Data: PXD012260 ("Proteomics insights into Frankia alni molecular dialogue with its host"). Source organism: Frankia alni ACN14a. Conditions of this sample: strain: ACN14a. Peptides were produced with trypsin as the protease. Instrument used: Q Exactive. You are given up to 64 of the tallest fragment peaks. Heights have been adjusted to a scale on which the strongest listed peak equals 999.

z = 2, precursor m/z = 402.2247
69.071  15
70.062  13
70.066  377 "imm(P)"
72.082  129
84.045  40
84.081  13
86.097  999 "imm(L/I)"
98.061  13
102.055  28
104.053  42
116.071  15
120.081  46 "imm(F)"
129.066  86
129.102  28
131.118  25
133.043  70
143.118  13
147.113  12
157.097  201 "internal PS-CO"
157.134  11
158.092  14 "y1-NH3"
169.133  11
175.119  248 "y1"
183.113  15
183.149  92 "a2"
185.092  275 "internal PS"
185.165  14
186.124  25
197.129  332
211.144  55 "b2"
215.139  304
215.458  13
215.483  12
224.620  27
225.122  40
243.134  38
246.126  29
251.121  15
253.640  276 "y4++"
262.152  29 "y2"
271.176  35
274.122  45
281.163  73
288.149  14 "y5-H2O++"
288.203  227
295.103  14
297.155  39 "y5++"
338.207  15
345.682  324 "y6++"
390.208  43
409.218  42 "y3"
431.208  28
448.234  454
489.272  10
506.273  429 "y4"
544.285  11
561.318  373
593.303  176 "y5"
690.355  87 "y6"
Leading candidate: IPSPFSR - 99%
Calculated monoisotopic mass: 802.4337 Da
Mass error: +1.4 ppm
Explained intensity: 57%
Cleavages seen: 6 of 6
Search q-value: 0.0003
Protein: ATP-dependent DNA helicase II (FRAAL5353, Q0REW8)
Residues: 64-70
Measured neutral mass: 802.435 Da